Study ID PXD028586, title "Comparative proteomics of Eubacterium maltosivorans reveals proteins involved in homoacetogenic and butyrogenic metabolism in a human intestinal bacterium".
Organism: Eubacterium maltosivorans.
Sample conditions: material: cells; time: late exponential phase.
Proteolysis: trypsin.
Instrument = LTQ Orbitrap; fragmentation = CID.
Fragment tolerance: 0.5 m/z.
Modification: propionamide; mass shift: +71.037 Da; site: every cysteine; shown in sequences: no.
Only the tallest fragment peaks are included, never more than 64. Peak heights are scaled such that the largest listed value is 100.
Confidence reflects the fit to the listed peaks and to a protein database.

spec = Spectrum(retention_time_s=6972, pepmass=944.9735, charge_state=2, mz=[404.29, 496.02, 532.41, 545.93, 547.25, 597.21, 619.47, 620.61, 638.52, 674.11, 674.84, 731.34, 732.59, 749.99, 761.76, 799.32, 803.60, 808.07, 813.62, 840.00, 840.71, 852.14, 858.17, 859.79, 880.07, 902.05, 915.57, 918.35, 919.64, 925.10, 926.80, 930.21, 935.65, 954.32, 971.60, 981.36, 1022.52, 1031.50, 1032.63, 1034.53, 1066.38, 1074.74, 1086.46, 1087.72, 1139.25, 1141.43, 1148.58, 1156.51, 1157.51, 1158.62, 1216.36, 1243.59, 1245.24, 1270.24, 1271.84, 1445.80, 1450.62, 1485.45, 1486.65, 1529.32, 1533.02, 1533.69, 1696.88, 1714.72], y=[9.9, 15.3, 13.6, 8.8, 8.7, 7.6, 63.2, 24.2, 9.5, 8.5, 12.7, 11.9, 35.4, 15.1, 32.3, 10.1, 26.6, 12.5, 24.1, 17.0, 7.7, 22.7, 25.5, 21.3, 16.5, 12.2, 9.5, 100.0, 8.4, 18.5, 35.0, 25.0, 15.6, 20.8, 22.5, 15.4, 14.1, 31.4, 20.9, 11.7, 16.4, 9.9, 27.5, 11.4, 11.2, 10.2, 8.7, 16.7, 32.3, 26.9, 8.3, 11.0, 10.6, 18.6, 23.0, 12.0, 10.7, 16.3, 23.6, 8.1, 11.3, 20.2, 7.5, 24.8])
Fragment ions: 404.29 -> y(3) +NDR; 532.41 -> y(4) +Q; 619.47 -> y(5) +S; 732.59 -> y(6) +L; 918.35 -> y(8) +DA; 1031.50 -> y(9) +I; 1445.80 -> y(13); 852.14 -> y(16)^2 +GLS; 674.11 -> b(7); 971.60 -> b(10) +ALI; 1086.46 -> b(11) +D; 1157.51 -> b(12) +A; 1714.72 -> b(17); 1696.88 -> b(17)-H2O; 620.61 -> y(5) iso1; 1032.63 -> y(9) iso1; 1158.62 -> b(12) iso1
Candidate sequences: {"ADGLSTEALIDALSQNDR": "90%"}
Calculated monoisotopic mass: 1887.9174 Da | Precursor mass error: +8.0 ppm | Intensity explained: 40% | Bond coverage: 11 of 17 | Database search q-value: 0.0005 | From protein: Peptidase S8/S53 domain-containing protein (CPZ25_015445, A0A4P9CB10) | Species: Eubacterium maltosivorans | Observed mass: 1887.932 Da